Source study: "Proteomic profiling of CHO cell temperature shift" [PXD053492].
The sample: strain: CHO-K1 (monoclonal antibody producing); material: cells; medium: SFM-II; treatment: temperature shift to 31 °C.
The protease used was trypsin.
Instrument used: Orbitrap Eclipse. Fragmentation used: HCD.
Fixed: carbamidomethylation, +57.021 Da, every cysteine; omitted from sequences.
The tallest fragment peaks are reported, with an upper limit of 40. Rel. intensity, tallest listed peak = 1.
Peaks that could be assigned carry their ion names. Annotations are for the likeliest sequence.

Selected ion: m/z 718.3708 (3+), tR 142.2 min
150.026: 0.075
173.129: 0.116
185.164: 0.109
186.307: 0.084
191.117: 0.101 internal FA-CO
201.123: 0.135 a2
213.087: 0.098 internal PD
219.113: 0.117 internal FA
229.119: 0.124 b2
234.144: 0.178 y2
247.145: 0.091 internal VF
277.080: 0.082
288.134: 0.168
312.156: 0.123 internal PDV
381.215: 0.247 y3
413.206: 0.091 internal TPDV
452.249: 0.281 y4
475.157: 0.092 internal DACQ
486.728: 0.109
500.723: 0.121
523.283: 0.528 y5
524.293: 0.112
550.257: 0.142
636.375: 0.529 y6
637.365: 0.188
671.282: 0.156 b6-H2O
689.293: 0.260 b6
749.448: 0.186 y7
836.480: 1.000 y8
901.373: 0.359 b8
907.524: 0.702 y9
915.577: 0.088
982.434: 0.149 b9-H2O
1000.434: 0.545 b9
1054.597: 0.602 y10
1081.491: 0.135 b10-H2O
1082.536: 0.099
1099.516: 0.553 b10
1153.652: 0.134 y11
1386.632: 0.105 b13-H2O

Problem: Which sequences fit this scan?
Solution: IDACQTPDVVFASILAAFSK, probability 99%

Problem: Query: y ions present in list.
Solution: y2, y3, y4, y5, y6, y7, y8, y9, y10 and y11.

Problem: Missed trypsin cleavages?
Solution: No site was missed.

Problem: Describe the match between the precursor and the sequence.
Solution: The error is +1.5 ppm, given a calculated m/z of 718.3698.